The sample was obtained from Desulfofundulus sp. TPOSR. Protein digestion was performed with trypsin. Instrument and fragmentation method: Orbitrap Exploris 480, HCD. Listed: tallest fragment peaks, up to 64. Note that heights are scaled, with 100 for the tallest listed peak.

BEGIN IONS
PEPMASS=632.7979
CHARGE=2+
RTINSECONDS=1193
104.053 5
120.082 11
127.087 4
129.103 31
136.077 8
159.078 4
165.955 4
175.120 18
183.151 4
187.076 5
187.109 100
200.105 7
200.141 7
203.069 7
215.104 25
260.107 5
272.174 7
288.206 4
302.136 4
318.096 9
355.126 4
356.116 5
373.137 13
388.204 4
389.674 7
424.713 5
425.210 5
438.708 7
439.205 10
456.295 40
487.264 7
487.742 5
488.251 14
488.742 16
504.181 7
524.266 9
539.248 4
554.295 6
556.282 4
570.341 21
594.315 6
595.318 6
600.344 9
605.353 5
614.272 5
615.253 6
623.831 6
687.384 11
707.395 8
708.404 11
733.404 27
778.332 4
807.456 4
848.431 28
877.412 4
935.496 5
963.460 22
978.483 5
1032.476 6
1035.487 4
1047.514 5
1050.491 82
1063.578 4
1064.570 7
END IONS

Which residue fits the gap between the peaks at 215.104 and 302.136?
The step is 87.032; serine (S) has residue mass 87.032 and matches it.

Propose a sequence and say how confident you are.
DVSDDYNPAIR (confidence 99%)

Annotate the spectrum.
m/z 136.077: imm Y
m/z 175.120: y1
m/z 187.109: a2
m/z 203.069: int. SD
m/z 215.104: b2
m/z 288.206: y2
m/z 302.136: b3
m/z 318.096: int. SDD
m/z 456.295: y4
m/z 570.341: y5
m/z 733.404: y6
m/z 848.431: y7
m/z 963.460: y8
m/z 1032.476: y9-H2O
m/z 1050.491: y9

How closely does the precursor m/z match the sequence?
The calculated m/z is 632.7938, so the error is +6.4 ppm.

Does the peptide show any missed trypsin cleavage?
No, none.